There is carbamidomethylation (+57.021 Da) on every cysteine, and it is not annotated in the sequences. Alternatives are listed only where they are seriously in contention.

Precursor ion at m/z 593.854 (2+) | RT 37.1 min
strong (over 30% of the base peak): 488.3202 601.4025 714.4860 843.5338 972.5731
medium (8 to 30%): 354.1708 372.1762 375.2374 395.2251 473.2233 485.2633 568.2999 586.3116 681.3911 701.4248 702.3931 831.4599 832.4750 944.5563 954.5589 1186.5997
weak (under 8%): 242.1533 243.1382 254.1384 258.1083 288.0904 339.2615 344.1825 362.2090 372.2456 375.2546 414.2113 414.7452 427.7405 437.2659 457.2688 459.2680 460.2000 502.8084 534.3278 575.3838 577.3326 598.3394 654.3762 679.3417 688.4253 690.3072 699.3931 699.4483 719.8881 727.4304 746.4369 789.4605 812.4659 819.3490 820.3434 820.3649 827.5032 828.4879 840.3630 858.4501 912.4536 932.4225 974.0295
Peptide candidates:
* TLEELILLSR (prob. 99%)
Monoisotopic mass: 1185.6969 Da | Matched intensity: 60% | Backbone bonds with an ion: 6 of 9 | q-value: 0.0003 | Protein's organism: Mus musculus | Order taken from the database: T1-L2, L8-R10
Assignments: 375.2374 = y3 +LSR; 488.3202 = y4 +L; 601.4025 = y5 +I; 714.4860 = y6 +L; 843.5338 = y7 +E; 972.5731 = y8 +E; 344.1825 = b3 +TLE; 473.2233 = b4 +E; 586.3116 = b5 +L; 699.3931 = b6 +I; 812.4659 = b7 +L; 954.5589 = y8-18; 534.3278 = y9-18(2+); 568.2999 = b5-18; 681.3911 = b6-18; 372.1762 = internal LEE; 485.2633 = internal LEEL

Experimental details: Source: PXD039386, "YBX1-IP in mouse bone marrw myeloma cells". The sample is from Mus musculus. Cell lysis, YBX1 immunoprecipitation, SDS-PAGE, in-gel reduction (DTT), alkylation (iodoacetamide) and trypsin digestion, peptide extraction with acetonitrile/formic acid; LC-MS/MS on Q Exactive HF. enzyme=trypsin. Data were collected with CID fragmentation on Q Exactive HF.